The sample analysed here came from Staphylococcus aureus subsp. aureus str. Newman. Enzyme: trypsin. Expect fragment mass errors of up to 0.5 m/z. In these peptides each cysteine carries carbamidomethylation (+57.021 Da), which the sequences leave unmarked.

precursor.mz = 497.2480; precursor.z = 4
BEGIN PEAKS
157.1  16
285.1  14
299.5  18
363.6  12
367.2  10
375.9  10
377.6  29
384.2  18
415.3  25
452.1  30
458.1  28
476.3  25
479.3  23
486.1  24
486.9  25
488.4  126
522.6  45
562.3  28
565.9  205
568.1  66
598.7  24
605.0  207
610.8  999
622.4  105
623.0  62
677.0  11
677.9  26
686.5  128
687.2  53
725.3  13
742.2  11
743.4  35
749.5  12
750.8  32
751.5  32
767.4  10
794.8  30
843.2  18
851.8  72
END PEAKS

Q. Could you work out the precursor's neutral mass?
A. With 1.00728 as the proton mass, (m/z − 1.00728) × 4 = 1984.963 Da.

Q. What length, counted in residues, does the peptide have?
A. The peptide is 19 residues long.

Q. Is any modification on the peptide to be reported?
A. None.

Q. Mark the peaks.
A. 486.9: y8++ | 522.6: y9++ +A | 565.9: y10++ +S | 622.4: y11++ +L | 686.5: y12++ +Q | 750.8: y13++ +E | 568.1: y15+++ +NS | 610.8: y17+++ +GA | 486.1: b6+ | 743.4: b8+ +EQ | 605.0: y17-H2O+++ or y17-NH3+++

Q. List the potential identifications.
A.
* GVGANSEQLSAMNHDSLKK (firm)